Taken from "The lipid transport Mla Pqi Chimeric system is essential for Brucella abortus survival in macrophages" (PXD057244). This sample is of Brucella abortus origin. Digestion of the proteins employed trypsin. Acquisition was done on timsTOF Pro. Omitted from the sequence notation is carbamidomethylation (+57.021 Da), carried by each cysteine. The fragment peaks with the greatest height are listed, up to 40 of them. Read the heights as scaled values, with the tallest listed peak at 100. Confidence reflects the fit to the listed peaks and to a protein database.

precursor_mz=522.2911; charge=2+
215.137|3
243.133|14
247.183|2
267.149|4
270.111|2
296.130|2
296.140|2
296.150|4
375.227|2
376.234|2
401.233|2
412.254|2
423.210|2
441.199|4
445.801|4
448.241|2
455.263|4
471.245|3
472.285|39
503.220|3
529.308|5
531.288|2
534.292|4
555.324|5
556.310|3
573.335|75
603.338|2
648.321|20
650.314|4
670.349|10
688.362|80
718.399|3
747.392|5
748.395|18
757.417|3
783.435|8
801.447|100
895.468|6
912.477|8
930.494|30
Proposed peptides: {"IEIDTPSLR": "confident, 99%"}
PTMs: none
Monoisotopic mass: 1042.5659 Da
Mass error: +1.7 ppm
Intensity explained: 78%
Cleavages seen: 5 of 8
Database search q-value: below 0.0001
Organism: Brucella abortus
Measured neutral mass: 1042.568 Da
Fragment annotation:
472.285,y(4)
573.335,y(5)
688.362,y(6)
801.447,y(7)
401.233,y(7) 2+
930.494,y(8)
243.133,b(2)
471.245,b(4)
455.263,y(4)-NH3
555.324,y(5)-H2O
556.310,y(5)-NH3
670.349,y(6)-H2O
783.435,y(7)-H2O
912.477,y(8)-H2O
215.137,a(2)